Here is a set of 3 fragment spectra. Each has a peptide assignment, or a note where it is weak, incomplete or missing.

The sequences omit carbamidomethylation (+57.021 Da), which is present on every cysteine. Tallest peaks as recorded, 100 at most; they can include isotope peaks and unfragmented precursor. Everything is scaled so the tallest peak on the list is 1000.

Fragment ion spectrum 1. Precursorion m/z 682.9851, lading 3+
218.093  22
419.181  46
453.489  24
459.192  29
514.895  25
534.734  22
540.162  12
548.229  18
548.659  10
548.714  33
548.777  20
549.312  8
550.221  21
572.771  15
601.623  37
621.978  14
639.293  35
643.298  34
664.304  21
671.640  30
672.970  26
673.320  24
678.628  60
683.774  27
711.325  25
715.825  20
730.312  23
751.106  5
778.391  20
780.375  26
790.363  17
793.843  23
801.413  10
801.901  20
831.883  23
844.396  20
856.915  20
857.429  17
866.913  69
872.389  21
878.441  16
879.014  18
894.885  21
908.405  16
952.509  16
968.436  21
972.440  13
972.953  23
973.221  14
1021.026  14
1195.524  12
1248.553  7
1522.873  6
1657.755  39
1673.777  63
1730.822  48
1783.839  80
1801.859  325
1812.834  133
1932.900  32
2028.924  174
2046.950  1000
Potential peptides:
#1 NMAEQIIQEIYSQVQSK and a calcium ion in place of two protons (+37.947 Da), position not fixed by the fragments (35%)
Annotated peaks: 218.093 a2, 856.915 y14-H2O++, 952.509 y8, 1730.822 y14, 1783.839 y15-H2O, 1801.859 y15, 1932.900 y16, 2046.950 prec

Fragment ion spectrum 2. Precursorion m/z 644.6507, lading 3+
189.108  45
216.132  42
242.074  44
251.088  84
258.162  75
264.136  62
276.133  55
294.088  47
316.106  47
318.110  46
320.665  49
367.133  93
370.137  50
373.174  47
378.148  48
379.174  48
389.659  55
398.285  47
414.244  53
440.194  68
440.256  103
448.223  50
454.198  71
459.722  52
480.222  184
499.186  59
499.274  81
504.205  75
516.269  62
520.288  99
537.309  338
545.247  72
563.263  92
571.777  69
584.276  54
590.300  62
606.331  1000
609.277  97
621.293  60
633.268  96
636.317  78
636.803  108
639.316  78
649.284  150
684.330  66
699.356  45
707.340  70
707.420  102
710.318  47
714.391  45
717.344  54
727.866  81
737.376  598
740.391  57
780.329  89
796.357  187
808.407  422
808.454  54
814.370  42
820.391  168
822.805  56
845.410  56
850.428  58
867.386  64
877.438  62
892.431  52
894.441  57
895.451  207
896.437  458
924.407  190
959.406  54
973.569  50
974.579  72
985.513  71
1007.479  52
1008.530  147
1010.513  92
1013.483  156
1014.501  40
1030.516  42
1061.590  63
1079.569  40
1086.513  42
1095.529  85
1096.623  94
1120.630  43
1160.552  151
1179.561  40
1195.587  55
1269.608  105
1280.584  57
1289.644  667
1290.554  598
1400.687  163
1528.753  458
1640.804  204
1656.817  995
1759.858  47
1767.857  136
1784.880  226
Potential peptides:
#1 FQQQLEQLSAMGFLNR with a sodium ion in place of a proton (+21.982 Da) (unlocalised) (90%)
From protein: Ubiquilin-1 (Ubqln1, Q8R317)
Annotated peaks: 276.133 b2, 448.223 y8++, 606.331 y5, 737.376 y6, 796.357 b6, 808.407 y7, 820.391 y14-NH3++, 877.438 y8-H2O, 895.451 y8, 924.407 b7, 1008.530 y9, 1195.587 b10, 1269.608 y11-H2O, 1400.687 y12, 1528.753 y13, 1656.817 y14, 1767.857 y15-NH3, 1784.880 y15

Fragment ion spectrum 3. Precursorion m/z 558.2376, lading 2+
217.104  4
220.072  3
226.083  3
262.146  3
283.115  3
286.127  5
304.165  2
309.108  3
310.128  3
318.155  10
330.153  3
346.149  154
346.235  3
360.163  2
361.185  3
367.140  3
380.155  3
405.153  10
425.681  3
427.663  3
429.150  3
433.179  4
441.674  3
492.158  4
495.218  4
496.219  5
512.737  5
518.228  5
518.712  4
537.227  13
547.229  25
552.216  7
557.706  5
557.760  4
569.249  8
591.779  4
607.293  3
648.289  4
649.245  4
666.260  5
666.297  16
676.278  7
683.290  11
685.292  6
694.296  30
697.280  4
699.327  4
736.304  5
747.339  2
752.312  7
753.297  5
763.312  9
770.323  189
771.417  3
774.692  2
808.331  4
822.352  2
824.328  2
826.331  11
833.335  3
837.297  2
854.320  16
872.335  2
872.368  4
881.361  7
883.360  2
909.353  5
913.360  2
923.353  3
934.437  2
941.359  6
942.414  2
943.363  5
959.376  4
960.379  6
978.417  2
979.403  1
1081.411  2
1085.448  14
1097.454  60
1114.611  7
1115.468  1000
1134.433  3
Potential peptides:
#1 HPE(-18.01)SNFCSR (85%)
Error: -0.7 ppm; From protein: Alcohol dehydrogenase 1 (Adh1, P00329); Stretches of unproven order: none
Annotated peaks: 217.104 b2-H2O, 262.146 y2, 318.155 a3, 346.149 b3, 405.153 y3-NH3, 427.663 b7++, 433.179 b4, 547.229 b5, 552.216 y4-NH3, 569.249 y4, 666.260 y5-NH3, 666.297 a6, 676.278 b6-H2O, 683.290 y5, 694.296 b6, 752.312 y6-H2O, 753.297 y6-NH3, 770.323 y6, 826.331 a7, 837.297 b7-NH3, 854.320 b7, 881.361 y7, 913.360 a8, 923.353 b8-H2O, 941.359 b8, 978.417 y8, 1115.468 prec

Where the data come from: Sample from Mus musculus. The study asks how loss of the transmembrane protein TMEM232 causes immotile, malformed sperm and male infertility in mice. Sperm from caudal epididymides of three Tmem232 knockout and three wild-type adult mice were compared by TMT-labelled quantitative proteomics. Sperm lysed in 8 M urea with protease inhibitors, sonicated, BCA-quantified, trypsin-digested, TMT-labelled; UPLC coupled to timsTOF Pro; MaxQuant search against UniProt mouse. Protease: trypsin. Instrument: timsTOF Pro. Fragment peaks have been charge-reduced to 1+ wherever their charge could be determined.